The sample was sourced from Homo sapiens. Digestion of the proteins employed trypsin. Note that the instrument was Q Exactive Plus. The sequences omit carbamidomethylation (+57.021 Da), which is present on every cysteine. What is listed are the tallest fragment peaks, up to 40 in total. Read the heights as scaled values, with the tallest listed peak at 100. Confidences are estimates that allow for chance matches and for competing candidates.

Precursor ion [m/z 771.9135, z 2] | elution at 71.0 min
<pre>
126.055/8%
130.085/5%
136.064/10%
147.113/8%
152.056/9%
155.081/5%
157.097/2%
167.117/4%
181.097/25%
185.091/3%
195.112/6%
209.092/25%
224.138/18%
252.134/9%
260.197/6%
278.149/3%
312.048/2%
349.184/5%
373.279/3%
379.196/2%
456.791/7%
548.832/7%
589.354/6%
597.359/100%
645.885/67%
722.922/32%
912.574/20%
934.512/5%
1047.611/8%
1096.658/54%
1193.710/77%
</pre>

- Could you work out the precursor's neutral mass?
  Result 1541.812 Da; calc: (m/z − 1.00728) × 2.

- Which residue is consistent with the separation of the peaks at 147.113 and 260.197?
  The spacing comes out at 113.084. That corresponds to leucine or isoleucine (L/I), residue mass 113.084.

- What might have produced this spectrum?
  AT[Phospho]PPPSPLLSELLK (confidence 99%)

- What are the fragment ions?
  y_1-NH3 (130.085); y_1 (147.113); b_2-H3PO4 (155.081); PS-CO internal (157.097); PP-CO internal (167.117); PS internal (185.091); PP internal (195.112); b_3-H3PO4 (252.134); y_2 (260.197); b_4-H3PO4 (349.184); y_3 (373.279); PPPS internal (379.196); y_8++ (456.791); y_10++ (548.832); y_5 (589.354); y_11++ (597.359); y_12++ (645.885); precursor-H3PO4++ (722.922); y_8 (912.574); y_10 (1096.658); y_11 (1193.710)

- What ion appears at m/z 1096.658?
  m/z 1096.658 corresponds to y_10, i.e. the last 10 residues (PSPLLSELLK), charge 1+.

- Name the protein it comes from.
  Isoform 2 of Bromodomain-containing protein 8 (BRD8, Q9H0E9-2), residues 263 to 276; it is shared, with other genes numbering 2.

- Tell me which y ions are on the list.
  y1, y2, y3, y5, y8, y10, y11 and y12.

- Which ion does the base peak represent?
  m/z 597.359: y_11++, the last 11 residues (PPSPLLSELLK), charge 2+.